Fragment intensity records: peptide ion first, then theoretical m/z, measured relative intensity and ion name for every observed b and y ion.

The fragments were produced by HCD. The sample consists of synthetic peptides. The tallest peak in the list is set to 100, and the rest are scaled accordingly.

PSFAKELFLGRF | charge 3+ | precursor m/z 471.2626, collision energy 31
-----
    166.086 <2> y1
    185.092 <23> b2
    246.650 <2> y4++
    320.184 <3> y5++
    322.187 <1> y2
    330.671 <11> b6++
    332.160 <15> b3
    379.209 <59> y3
    387.213 <10> b7++
    403.198 <16> b4
    460.747 <1> b8++
    492.293 <100> y4
    505.295 <19> y8++
    531.293 <7> b5
    540.814 <16> y9++
    614.348 <14> y10++
    639.361 <99> y5
    657.864 <38> y11++
    660.335 <9> b6
    752.445 <51> y6
    773.419 <6> b7
    881.488 <48> y7
    920.488 <3> b8
    1009.583 <13> y8
    1080.620 <10> y9
-----

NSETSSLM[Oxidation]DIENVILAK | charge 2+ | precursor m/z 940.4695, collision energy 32
-----
    147.113 <45> y1
    202.082 <100> b2
    218.150 <68> y2
    331.125 <74> b3
    331.234 <95> y3
    432.173 <35> b4
    444.318 <79> y4
    543.386 <17> y5
    657.429 <38> y6
    719.321 <4> b7
    786.472 <64> y7
    899.556 <38> y8
    1014.583 <81> y9
    1161.618 <79> y10
    1274.702 <41> y11
    1361.734 <39> y12
    1448.766 <51> y13
    1549.814 <19> y14
-----

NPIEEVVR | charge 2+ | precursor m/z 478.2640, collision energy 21
-----
    175.119 <10> y1
    212.103 <16> b2
    274.187 <8> y2
    325.187 <28> b3
    372.716 <19> y6++
    373.256 <17> y3
    421.243 <100> y7++
    454.230 <7> b4
    502.298 <26> y4
    583.272 <3> b5
    631.341 <68> y5
    682.341 <2> b6
    744.425 <30> y6
    841.478 <3> y7
-----

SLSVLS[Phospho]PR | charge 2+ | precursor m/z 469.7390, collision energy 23
-----
    175.119 <2> y1
    201.123 <42> b2
    272.172 <14> y2
    288.155 <10> b3
    369.681 <4> y6++
    387.224 <2> b4
    426.223 <2> y7++
    439.170 <9> y3
    552.254 <24> y4
    651.323 <12> y5
    738.355 <100> y6
-----

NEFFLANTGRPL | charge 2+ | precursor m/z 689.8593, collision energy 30
-----
    132.102 <2> y1
    229.155 <26> y2
    244.093 <88> b2
    385.256 <5> y3
    391.161 <100> b3
    442.277 <17> y4
    538.230 <14> b4
    543.325 <18> y5
    651.314 <5> b5
    657.368 <51> y6
    722.351 <2> b6
    728.405 <100> y7
    841.489 <78> y8
    988.557 <65> y9
    1135.626 <39> y10
    1150.564 <10> b10
-----

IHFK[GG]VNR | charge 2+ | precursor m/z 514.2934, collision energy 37
-----
    175.119 <13> y1
    251.150 <33> b2
    289.162 <4> y2
    370.216 <1> b5++
    388.230 <7> y3
    398.219 <6> b3
    457.751 <59> y6++
    630.368 <30> y4
    777.437 <100> y5
    914.495 <7> y6
-----

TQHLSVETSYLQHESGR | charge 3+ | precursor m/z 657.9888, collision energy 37
-----
    175.119 <49> y1
    230.114 <20> b2
    232.140 <9> y2
    293.141 <29> y5++
    319.172 <41> y3
    367.172 <71> b3
    413.712 <13> y7++
    448.215 <62> y4
    480.257 <22> b4
    538.760 <13> y9++
    567.289 <8> b5
    585.274 <100> y5
    589.283 <12> y10++
    653.805 <7> y11++
    713.333 <78> y6
    746.855 <12> y13++
    795.400 <11> b7
    803.397 <5> y14++
    826.417 <61> y7
    899.424 <8> b16++
    983.479 <6> b9
    989.480 <24> y8
    1076.512 <39> y9
    1177.560 <44> y10
    1306.602 <33> y11
    1492.703 <17> y13
-----